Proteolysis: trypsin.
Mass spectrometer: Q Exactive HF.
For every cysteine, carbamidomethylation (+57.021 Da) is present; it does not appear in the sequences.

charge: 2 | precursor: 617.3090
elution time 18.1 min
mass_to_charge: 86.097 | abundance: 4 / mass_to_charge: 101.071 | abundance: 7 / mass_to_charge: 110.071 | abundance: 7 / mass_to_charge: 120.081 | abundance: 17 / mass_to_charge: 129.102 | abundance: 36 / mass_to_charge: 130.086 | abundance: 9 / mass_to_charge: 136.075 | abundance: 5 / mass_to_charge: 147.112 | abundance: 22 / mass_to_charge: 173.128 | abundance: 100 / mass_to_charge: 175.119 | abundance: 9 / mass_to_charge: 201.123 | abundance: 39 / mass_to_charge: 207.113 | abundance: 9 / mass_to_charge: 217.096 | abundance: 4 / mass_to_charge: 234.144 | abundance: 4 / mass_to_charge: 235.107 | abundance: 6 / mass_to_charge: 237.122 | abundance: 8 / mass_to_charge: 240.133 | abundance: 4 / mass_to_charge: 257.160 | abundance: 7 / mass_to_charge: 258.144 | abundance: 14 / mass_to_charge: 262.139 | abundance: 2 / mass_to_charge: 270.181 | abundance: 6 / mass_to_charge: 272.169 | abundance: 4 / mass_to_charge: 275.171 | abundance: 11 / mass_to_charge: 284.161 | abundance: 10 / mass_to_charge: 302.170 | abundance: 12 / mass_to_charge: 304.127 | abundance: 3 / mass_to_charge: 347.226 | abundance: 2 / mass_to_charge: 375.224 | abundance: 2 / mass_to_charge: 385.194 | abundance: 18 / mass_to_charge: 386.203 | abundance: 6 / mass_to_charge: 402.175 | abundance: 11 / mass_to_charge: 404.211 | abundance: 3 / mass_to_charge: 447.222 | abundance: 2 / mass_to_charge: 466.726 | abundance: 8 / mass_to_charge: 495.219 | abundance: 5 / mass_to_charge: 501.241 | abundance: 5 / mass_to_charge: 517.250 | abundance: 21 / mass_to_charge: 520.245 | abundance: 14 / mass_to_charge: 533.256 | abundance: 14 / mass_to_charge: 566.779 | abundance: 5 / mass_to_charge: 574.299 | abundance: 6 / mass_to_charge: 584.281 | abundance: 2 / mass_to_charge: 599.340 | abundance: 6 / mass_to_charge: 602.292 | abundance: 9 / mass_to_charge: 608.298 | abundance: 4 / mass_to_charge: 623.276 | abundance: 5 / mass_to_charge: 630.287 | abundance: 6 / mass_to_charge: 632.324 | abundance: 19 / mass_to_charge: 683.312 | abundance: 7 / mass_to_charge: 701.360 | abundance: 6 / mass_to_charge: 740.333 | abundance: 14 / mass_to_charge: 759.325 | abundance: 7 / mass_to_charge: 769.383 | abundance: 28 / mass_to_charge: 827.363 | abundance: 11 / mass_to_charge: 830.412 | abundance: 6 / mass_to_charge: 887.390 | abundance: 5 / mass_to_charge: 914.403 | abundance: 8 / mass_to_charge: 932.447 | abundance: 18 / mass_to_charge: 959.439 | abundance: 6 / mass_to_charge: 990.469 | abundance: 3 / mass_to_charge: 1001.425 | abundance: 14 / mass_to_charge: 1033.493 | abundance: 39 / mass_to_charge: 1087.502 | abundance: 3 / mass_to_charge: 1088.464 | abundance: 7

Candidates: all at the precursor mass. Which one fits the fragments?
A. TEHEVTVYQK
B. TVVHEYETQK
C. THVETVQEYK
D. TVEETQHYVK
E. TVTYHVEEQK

Pick E, TVTYHVEEQK.

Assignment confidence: confident
Interpreted peaks: 147.112 [y1]; 275.171 [y2]; 404.211 [y3]; 533.256 [y4]; 632.324 [y5]; 769.383 [y6]; 385.194 [y6^2]; 932.447 [y7]; 466.726 [y7^2]; 1033.493 [y8]; 517.250 [y8^2]; 566.779 [y9^2]; 201.123 [b2]; 302.170 [b3]; 602.292 [b5]; 701.360 [b6]; 959.439 [b8]; 1087.502 [b9]; 129.102 [y1-H2O]; 130.086 [y1-NH3]; 257.160 [y2-H2O]; 258.144 [y2-NH3]; 386.203 [y3-H2O]; 284.161 [b3-H2O]; 447.222 [b4-H2O]; 584.281 [b5-H2O]; 173.128 [a2]; 574.299 [a5]; 608.298 [prec-H2O^2]; 402.175 [internal-TYH]; 495.219 [internal-HVEE]; 501.241 [internal-VTYH]; 101.071 [Q immonium]; 110.071 [H immonium]; 136.075 [Y immonium]